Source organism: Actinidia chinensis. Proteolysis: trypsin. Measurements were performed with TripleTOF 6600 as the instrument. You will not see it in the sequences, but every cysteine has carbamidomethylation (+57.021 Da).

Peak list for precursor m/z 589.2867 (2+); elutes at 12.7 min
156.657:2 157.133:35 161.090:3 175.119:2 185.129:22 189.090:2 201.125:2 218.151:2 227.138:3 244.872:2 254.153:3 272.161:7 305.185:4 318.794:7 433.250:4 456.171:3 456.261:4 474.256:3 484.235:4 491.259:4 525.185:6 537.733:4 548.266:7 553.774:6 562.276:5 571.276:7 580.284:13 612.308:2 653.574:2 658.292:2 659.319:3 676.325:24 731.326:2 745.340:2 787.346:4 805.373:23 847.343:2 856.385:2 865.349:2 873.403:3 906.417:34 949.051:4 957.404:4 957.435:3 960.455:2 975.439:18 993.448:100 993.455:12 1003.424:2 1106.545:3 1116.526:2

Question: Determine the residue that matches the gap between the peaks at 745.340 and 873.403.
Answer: The peaks are 128.063 apart, matching glutamine (Q) with residue mass 128.059.

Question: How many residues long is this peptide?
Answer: Peptide length = 11 residues.

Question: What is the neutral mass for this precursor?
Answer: That works out to 1176.559 Da: (m/z − 1.00728) × 2.

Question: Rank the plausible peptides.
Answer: ALSTEQDQSAK
Chance of being right: 99%

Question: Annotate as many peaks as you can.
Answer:
157.133: a2
185.129: b2
201.125: y2-NH3
218.151: y2
254.153: b3-H2O
272.161: b3
305.185: y3
433.250: y4
484.235: b5-H2O
548.266: y5
553.774: y10++
580.284: precursor-H2O++
612.308: b6-H2O
676.325: y6
745.340: b7
787.346: y7-H2O
805.373: y7
856.385: b8-NH3
873.403: b8
906.417: y8
975.439: y9-H2O
993.448: y9
1106.545: y10

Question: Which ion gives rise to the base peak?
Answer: The identity of the m/z 993.448 peak is y9: the last 9 residues (STEQDQSAK), charge 1+.

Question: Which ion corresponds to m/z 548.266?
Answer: At m/z 548.266: y5, corresponding to the last 5 residues (DQSAK), charge 1+.